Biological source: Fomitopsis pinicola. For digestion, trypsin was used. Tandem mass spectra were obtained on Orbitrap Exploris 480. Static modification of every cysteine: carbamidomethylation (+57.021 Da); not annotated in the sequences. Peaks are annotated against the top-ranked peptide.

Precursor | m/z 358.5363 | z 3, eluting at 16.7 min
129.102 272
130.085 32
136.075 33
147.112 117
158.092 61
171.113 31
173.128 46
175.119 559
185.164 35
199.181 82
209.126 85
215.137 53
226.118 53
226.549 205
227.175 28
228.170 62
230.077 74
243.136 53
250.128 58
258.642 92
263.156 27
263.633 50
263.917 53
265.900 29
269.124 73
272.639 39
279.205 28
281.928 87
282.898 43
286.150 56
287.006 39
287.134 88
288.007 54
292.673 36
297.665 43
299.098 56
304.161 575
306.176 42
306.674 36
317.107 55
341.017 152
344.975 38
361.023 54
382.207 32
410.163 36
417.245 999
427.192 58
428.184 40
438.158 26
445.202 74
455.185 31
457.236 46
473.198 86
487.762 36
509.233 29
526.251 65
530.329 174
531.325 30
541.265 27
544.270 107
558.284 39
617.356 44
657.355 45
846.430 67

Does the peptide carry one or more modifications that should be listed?
No modification to report.

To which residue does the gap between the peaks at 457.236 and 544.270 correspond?
The gap equals 87.034 and corresponds to serine (S), which has a residue mass of 87.032.

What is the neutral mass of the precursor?
Neutral mass = 3 × (m/z − 1.00728) = 1072.587 Da.

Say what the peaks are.
417.245: y3
304.161: y2
175.119: y1
530.329: y4
544.270: b5
287.134: y2-17
209.126: y3^2
199.181: internal-LI-28
445.202: internal-KNDS
230.077: internal-ND
846.430: y7
228.170: b2
158.092: y1-17
299.098: internal-NDS-18
286.150: y2-18
317.107: internal-NDS
243.136: internal-IE
215.137: internal-IE-28
263.633: b5-18^2
457.236: b4
657.355: b6
617.356: y5
272.639: b5^2
487.762: y8^2
227.175: internal-LI

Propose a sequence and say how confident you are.
VKNDSLIER
How sure: 0.99
Other contenders: none close

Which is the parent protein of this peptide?
FAD/NAD-binding domain-containing protein (FOMPIDRAFT_143501, S8F254, Fomitopsis schrenkii), residues 525 to 533.

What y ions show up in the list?
y1, y2, y3, y4, y5, y7 and y8.

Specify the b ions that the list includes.
b2, b4, b5 and b6.

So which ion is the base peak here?
The ion y3 gives the peak at m/z 417.245; it corresponds to the last 3 residues (IER), charge 1+.